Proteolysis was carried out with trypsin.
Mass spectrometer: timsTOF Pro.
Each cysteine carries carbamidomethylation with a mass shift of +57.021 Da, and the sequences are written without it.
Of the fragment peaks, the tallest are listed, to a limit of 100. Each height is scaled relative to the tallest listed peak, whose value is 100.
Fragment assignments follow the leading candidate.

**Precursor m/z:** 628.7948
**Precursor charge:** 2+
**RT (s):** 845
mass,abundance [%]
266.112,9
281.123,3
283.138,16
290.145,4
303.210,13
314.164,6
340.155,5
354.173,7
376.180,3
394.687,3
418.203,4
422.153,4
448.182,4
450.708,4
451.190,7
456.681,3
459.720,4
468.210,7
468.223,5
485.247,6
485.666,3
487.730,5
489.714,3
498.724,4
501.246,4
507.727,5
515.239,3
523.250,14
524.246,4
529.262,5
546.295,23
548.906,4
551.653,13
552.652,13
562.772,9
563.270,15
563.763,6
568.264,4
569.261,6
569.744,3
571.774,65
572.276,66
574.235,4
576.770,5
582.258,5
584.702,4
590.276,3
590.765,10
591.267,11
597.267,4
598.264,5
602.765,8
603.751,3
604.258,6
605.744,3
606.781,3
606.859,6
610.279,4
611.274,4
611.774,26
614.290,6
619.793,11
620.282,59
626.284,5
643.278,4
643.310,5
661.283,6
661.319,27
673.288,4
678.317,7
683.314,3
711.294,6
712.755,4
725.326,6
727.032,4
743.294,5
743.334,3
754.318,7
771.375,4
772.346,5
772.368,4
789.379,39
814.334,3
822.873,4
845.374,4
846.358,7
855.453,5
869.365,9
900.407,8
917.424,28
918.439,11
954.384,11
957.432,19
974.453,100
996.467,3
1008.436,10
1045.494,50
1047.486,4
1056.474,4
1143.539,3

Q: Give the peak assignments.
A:
y2+	303.210
y4+	546.295
y5+	661.319
y6+	789.379
y7+	917.424
y8+	974.453
y8++	487.730
y9+	1045.494
y9++	523.250
y10++	571.774
b3+	283.138
b4+	340.155
b5+	468.223
b7+	711.294
b9+	954.384
y4-NH3+	529.262
y5-H2O+	643.310
y6-H2O+	771.375
y6-NH3+	772.346
y7-NH3+	900.407
y7-NH3++	450.708
y8-NH3+	957.432
y10-H2O++	562.772
y10-NH3++	563.270
b3-NH3+	266.112
b5-NH3+	451.190
p-H2O++	619.793
p-NH3++	620.282
internal PAGQ	354.173
y10++ iso1	572.276

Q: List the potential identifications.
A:
1. NPAGQQDQDRK (99%)

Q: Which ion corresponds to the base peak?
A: You are looking at y8+ at m/z 974.453, which corresponds to the last 8 residues (GQQDQDRK), charge 1+.

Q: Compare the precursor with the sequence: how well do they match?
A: The calculated m/z is 628.8025, so the error is -12.3 ppm.

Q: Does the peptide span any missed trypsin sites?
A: Missed after R10; count 1.